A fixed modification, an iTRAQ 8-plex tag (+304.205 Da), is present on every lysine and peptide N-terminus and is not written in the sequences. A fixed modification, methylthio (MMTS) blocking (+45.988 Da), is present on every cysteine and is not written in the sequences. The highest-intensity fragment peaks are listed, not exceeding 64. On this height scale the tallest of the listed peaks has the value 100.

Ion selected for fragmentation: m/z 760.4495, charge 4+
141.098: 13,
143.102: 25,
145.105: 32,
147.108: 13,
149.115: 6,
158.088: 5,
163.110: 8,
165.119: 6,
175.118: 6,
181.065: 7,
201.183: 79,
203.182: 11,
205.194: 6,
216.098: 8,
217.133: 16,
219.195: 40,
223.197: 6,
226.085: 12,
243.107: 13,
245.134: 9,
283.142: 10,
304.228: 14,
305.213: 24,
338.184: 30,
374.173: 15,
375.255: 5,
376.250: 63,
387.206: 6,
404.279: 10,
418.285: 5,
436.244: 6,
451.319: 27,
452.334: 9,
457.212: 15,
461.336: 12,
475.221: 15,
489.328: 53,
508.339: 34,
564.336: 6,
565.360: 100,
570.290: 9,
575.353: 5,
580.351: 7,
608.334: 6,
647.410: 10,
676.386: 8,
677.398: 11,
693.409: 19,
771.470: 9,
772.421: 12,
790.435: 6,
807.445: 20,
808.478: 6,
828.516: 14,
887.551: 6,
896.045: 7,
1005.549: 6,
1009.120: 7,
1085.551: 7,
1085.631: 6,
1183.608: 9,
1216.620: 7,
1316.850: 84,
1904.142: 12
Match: ALPGQLKPFETLLSQNQGGK
Reliability: firm, 99%
Calculated monoisotopic mass: 3037.7692 Da
Precursor mass error: -0.1 ppm
Intensity explained: 47%
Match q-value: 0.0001
Protein's organism: Homo sapiens
Observed mass: 3037.769 Da
Matched peaks:
141.098: 13 [?],
143.102: 25 [?],
145.105: 32 [?],
147.108: 13 [?],
149.115: 6 [?],
158.088: 5 [?],
163.110: 8 [?],
165.119: 6 [?],
175.118: 6 [?],
181.065: 7 [?],
201.183: 79 [?],
203.182: 11 [?],
205.194: 6 [?],
216.098: 8 [internal SQ],
217.133: 16 [?],
219.195: 40 [?],
223.197: 6 [?],
226.085: 12 [?],
243.107: 13 [internal QN],
245.134: 9 [?],
283.142: 10 [internal PGQ],
304.228: 14 [?],
305.213: 24 [intact tag],
338.184: 30 [?],
374.173: 15 [internal PFE],
375.255: 5 [?],
376.250: 63 [b1],
387.206: 6 [?],
404.279: 10 [?],
418.285: 5 [?],
436.244: 6 [?],
451.319: 27 [y1],
452.334: 9 [?],
457.212: 15 [?],
461.336: 12 [a2],
475.221: 15 [internal PFET],
489.328: 53 [b2],
508.339: 34 [y2],
564.336: 6 [?],
565.360: 100 [y3],
570.290: 9 [?],
575.353: 5 [?],
580.351: 7 [?],
608.334: 6 [?],
647.410: 10 [?],
676.386: 8 [y4-NH3],
677.398: 11 [?],
693.409: 19 [?],
771.470: 9 [b5],
772.421: 12 [?],
790.435: 6 [y5-NH3],
807.445: 20 [?],
808.478: 6 [?],
828.516: 14 [?],
887.551: 6 [?],
896.045: 7 [b11++],
1005.549: 6 [?],
1009.120: 7 [b13++],
1085.551: 7 [?],
1085.631: 6 [?],
1183.608: 9 [?],
1216.620: 7 [?],
1316.850: 84 [b7],
1904.142: 12 [b12]

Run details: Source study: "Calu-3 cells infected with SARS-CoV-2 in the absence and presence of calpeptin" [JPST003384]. Species of origin: Homo sapiens. Recorded for this sample: strain: Calu-3; material: cells. Enzyme used for proteolysis: trypsin. Recorded on TripleTOF 5600.